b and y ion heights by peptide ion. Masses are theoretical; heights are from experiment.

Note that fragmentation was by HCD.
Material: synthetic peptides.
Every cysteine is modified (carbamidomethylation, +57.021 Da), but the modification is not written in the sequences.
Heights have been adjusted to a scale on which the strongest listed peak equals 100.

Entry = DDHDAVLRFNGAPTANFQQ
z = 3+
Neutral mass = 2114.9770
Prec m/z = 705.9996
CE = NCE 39
m/z|intensidad %|asignación
147.076|100.0|y1
275.135|10.0|y2
368.120|39.8|b3
461.723|7.2|b8^2+
483.147|56.0|b4
554.184|43.6|b5
592.278|19.6|b10^2+
620.789|72.8|b11^2+
653.253|26.4|b6
656.307|95.2|b12^2+
704.834|7.9|b13^2+
732.373|4.1|y13^2+
755.358|13.9|b14^2+
766.337|5.4|b7
790.876|6.3|b15^2+
922.438|7.0|b8
1183.549|8.3|b10
1240.571|12.2|b11
1311.608|51.8|b12

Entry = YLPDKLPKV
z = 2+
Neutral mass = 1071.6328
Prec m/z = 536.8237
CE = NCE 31
m/z|intensidad %|asignación
118.086|1.5|y1
246.181|4.8|y2
277.155|19.4|b2
292.710|0.7|y5^2+
343.234|40.0|y3
350.224|0.7|y6^2+
398.750|97.7|y7^2+
456.318|7.1|y4
584.413|13.4|y5
699.440|10.9|y6
730.413|1.6|b6
796.493|100.0|y7
909.577|1.9|y8

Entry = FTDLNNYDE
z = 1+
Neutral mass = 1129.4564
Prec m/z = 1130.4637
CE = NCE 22
m/z|intensidad %|asignación
249.123|2.7|b2
364.150|13.2|b3
426.151|6.3|y3
477.234|12.5|b4
540.194|12.4|y4
591.277|46.0|b5
654.237|52.1|y5
705.320|53.0|b6
767.321|18.2|y6
868.384|100.0|b7
882.348|18.6|y7
983.395|77.3|y8
983.411|77.3|b8

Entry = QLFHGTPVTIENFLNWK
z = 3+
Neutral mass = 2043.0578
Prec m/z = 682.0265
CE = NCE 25
m/z|intensidad %|asignación
147.113|14.5|y1
242.150|5.9|b2
333.192|19.2|y2
342.677|5.0|b6^2+
354.197|2.4|y5^2+
391.203|10.9|b7^2+
440.737|16.7|b8^2+
447.235|39.1|y3
475.740|4.7|y7^2+
491.261|43.8|b9^2+
526.277|3.2|b4
532.282|9.5|y8^2+
547.803|5.7|b10^2+
560.319|33.4|y4
582.806|10.8|y9^2+
583.299|4.8|b5
612.325|15.8|b11^2+
669.346|10.6|b12^2+
680.867|12.5|y11^2+
684.346|30.1|b6
707.388|24.4|y5
742.880|20.8|b13^2+
781.399|2.8|b7
821.430|74.9|y6
880.468|41.8|b8
950.473|100.0|y7
981.515|41.7|b9
1063.557|31.8|y8
1094.599|10.3|b10
1164.605|41.6|y9
1223.642|5.1|b11